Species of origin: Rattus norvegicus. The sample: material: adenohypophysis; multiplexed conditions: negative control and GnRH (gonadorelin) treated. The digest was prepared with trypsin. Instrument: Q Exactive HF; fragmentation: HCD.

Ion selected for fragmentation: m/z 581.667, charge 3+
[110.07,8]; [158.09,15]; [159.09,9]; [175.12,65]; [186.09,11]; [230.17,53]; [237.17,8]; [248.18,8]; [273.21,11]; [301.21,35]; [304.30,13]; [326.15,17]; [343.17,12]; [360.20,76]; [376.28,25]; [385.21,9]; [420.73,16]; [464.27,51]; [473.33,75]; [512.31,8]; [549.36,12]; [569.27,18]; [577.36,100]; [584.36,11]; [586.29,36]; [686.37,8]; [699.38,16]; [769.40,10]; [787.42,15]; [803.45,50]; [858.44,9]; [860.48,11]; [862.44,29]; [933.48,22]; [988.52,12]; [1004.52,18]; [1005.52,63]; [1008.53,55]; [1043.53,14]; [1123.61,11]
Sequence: [TMT6plex]-NQDVTAANVQPK[TMT6plex] [0.99]
Modified residues: a TMT 6/10/11-plex tag on the N-terminus and a TMT 6/10/11-plex tag on K12 | Calculated monoisotopic mass: 1741.9728 Da | Share of listed intensity explained: 22% | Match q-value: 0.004
Identified fragments:
[110.07,8] [unknown]; [158.09,15] [unknown]; [159.09,9] [unknown]; [175.12,65] [unknown]; [186.09,11] [unknown]; [230.17,53] [cleaved tag]; [237.17,8] [y2 2+]; [248.18,8] [unknown]; [273.21,11] [unknown]; [301.21,35] [unknown]; [304.30,13] [unknown]; [326.15,17] [unknown]; [343.17,12] [unknown]; [360.20,76] [unknown]; [376.28,25] [y1]; [385.21,9] [unknown]; [420.73,16] [unknown]; [464.27,51] [unknown]; [473.33,75] [y2]; [512.31,8] [unknown]; [549.36,12] [unknown]; [569.27,18] [unknown]; [577.36,100] [unknown]; [584.36,11] [y3-NH3]; [586.29,36] [unknown]; [686.37,8] [b4]; [699.38,16] [unknown]; [769.40,10] [b5-H2O]; [787.42,15] [b5]; [803.45,50] [unknown]; [858.44,9] [b6]; [860.48,11] [unknown]; [862.44,29] [unknown]; [933.48,22] [unknown]; [988.52,12] [unknown]; [1004.52,18] [unknown]; [1005.52,63] [unknown]; [1008.53,55] [unknown]; [1043.53,14] [b8]; [1123.61,11] [unknown]